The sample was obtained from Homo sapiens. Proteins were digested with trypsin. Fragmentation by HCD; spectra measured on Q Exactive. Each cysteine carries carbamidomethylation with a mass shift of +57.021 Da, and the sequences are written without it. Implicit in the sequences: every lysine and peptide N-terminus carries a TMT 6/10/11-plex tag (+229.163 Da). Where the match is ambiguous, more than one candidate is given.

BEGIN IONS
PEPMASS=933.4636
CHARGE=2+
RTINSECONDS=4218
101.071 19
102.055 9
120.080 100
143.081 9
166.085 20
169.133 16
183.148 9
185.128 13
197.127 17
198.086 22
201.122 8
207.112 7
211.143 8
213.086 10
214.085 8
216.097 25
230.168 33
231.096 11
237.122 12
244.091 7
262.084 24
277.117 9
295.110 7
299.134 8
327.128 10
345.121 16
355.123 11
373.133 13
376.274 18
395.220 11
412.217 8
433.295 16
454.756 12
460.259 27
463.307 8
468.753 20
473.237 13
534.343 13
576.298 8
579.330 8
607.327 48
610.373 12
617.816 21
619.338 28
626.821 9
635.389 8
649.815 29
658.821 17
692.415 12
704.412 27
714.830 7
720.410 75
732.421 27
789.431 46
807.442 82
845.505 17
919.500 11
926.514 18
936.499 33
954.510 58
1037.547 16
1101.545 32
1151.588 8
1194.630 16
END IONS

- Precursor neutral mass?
  1864.913 Da [(m/z − 1.00728) × 2].

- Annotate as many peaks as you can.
  166.085 [y1] | 237.122 [y2] | 460.259 [b2] | 607.327 [b3] | 720.410 [b4] | 807.442 [b5] | 954.510 [b6] | 1101.545 [b7] | 789.431 [b5-H2O] | 936.499 [b6-H2O] | 1037.547 [b7-CH4SO] | 1151.588 [b8-CH4SO] | 579.330 [a3] | 692.415 [a4] | 926.514 [a6] | 143.081 [int AA] | 185.128 [int LA] | 198.086 [int NT-H2O] | 201.122 [int LS] | 213.086 [int TE-H2O] | 216.097 [int NT] | 231.096 [int TE] | 262.084 [int M(+15.99)N] | 277.117 [int EF] | 295.110 [int FM(+15.99)] | 102.055 [immonium E] | 120.080 [immonium F] | 230.168 [intact tag]

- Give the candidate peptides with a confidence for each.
  TEFLSFM(+15.99)NTELAAF [high, 99%]

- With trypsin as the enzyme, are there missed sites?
  No missed cleavages.